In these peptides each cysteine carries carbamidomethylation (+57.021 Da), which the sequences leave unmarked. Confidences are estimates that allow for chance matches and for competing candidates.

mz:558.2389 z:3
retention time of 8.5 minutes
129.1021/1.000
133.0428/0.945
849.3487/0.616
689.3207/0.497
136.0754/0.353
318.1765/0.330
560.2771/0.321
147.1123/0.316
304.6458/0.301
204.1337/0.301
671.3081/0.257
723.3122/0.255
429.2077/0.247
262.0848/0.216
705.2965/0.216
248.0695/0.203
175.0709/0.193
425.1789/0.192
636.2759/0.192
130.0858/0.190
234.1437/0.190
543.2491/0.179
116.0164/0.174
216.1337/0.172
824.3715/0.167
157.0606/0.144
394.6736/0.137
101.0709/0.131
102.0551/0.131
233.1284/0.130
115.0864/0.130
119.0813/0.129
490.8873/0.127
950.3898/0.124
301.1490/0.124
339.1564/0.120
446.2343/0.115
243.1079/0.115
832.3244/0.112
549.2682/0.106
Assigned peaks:
* 147.1123 = y1 +K
* 204.1337 = y2 +G
* 318.1765 = y3 +N
* 446.2343 = y4 +Q
* 560.2771 = y5 +N
* 689.3207 = y6 +E
* 849.3487 = y7 +C
* 425.1789 = y7^2+
* 950.3898 = y8 +T
* 248.0695 = b2 +CS
* 636.2759 = b5 +KPY
* 723.3122 = b6 +S
* 129.1021 = y1-H2O
* 130.0858 = y1-NH3
* 301.1490 = y3-NH3
* 429.2077 = y4-NH3
* 543.2491 = y5-NH3
* 671.3081 = y6-H2O
* 832.3244 = y7-NH3
* 705.2965 = b6-H2O
* 133.0428 = a1
* 216.1337 = int(SK)
* 243.1079 = int(NQ)
* 262.0848 = int(TC)
* 101.0709 = Imm-Q
* 102.0551 = Imm-E
* 136.0754 = Imm-Y
Top candidate: CSKPYSTCENQNGK 99%
Modified residues: only the fixed ones; Monoisotopic mass: 1671.6981 Da; Error: -1.9 ppm; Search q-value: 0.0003

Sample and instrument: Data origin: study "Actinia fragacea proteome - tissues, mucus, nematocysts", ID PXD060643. This one is from Actinia fragacea. The sample: material: nematocysts; extract: SDT buffer protein extract, trypsin digest. Protease: trypsin. Data were collected on Q Exactive HF.